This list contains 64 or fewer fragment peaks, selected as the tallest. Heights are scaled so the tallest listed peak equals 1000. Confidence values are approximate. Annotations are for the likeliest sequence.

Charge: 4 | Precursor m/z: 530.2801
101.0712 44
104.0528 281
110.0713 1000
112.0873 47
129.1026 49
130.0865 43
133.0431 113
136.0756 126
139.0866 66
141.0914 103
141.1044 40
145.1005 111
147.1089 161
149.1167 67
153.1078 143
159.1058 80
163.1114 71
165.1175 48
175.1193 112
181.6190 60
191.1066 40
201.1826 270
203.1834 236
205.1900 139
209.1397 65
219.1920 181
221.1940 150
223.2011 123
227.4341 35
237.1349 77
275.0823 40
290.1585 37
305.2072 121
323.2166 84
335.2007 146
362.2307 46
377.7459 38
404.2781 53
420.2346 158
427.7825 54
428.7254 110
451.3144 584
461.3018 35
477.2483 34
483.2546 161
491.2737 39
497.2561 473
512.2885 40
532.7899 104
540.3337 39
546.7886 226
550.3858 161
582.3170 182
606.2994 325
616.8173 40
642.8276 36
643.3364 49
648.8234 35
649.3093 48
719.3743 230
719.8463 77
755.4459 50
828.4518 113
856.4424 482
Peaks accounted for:
451.31,y1 +K(itraq8)
550.39,y2 +V
420.23,b1 +(itraq8)-D
491.27,b2 +A
606.30,b3 +D
719.37,b4 +L
856.44,b5 +H
428.73,b5^2
497.26,b6^2 +H
546.79,b7^2 +V
582.32,b8^2 +A
828.45,a5
209.14,internal-HV-28
237.13,internal-HV
104.05,imm. M
110.07,imm. H
133.04,imm. C(cam)
Peptide matches:
* (itraq8)-DADLHHVAC(cam)NMVK(itraq8) - 99%
Elemental formula: C76[13C]14H148N26[15N]2O26S2
Calculated mass: 2117.0971 Da
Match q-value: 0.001
Precursor neutral mass: 2117.091 Da
Residues the ladder does not order: C9-M11

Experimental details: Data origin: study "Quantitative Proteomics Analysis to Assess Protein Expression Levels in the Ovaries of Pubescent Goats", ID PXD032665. Sample: Capra hircus. Recorded for this sample: strain: Anhui white goat; material: ovary; itraq mix: prepubertal and pubertal ovaries. Proteolysis was carried out with trypsin. Measurements were performed with Q Exactive HF as the instrument.